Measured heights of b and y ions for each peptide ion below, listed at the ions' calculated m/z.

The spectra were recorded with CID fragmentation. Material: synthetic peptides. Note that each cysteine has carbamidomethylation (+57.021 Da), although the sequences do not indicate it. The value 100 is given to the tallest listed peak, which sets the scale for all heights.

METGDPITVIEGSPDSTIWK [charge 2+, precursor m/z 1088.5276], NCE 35
1232.616/100 = y(11)
1432.732/65 = y(13)
990.489/55 = y(9)
1119.532/51 = y(10)
1642.869/46 = y(15)
1057.523/45 = b(10)
944.439/43 = b(9)
846.436/38 = y(7)
1331.684/30 = y(12)
744.323/24 = b(7)
1330.620/21 = b(13)
958.486/19 = y(18)^2
933.468/17 = y(8)
534.186/13 = b(5)
1186.566/13 = b(11)
845.371/12 = b(8)
821.938/9 = y(15)^2
1843.863/8 = b(18)
773.412/7 = y(14)^2
333.192/5 = y(2)
1545.816/5 = y(14)
634.356/4 = y(5)
1023.007/4 = y(19)^2
1542.699/4 = b(15)
446.276/3 = y(3)
1243.588/3 = b(12)
631.239/2 = b(6)
666.346/2 = y(12)^2
907.962/2 = y(17)^2
1427.672/2 = b(14)
1629.731/2 = b(16)
1730.779/2 = b(17)
1757.896/2 = y(16)
1814.917/2 = y(17)
1915.965/2 = y(18)

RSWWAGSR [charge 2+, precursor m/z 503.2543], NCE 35
849.400/100 = y(7)
831.390/57 = b(7)
687.336/56 = b(5)
762.368/53 = y(6)
616.299/39 = b(4)
744.358/36 = b(6)
175.119/29 = y(1)
576.289/28 = y(5)
390.210/24 = y(4)
430.220/16 = b(3)
244.140/14 = b(2)
319.172/9 = y(3)
262.151/6 = y(2)
381.688/4 = y(6)^2
416.198/4 = b(7)^2
372.682/3 = b(6)^2
425.204/2 = y(7)^2
288.648/1 = y(5)^2
308.653/1 = b(4)^2
344.172/1 = b(5)^2

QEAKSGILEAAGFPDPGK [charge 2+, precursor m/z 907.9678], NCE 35
301.187/100 = y(3)
1514.749/64 = b(15)
1101.557/32 = y(11)
513.267/29 = y(5)
717.357/29 = y(7)
779.417/21 = y(16)^2
859.431/21 = y(9)
1358.695/21 = y(14)
788.394/18 = y(8)
1302.669/18 = b(13)
988.473/14 = y(10)
1271.663/14 = y(13)
651.838/11 = b(13)^2
757.878/11 = b(15)^2
843.938/11 = y(17)^2
1098.579/11 = b(11)
514.275/7 = b(10)^2
660.335/7 = y(6)
714.378/7 = b(7)
827.462/7 = b(8)
1214.642/7 = y(12)
679.851/4 = y(14)^2
743.899/4 = y(15)^2
834.915/4 = b(17)^2
956.505/4 = b(9)
1027.542/4 = b(10)
1155.600/4 = b(12)
1486.790/4 = y(15)

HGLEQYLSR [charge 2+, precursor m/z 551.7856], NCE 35
965.505/100 = y(8)
908.484/54 = y(7)
795.400/50 = y(6)
666.357/30 = y(5)
195.088/26 = b(2)
437.214/14 = b(4)
538.298/14 = y(4)
308.172/11 = b(3)
841.420/10 = b(7)
262.151/9 = y(2)
728.336/7 = b(6)
375.235/6 = y(3)
565.273/5 = b(5)
928.452/5 = b(8)
175.119/3 = y(1)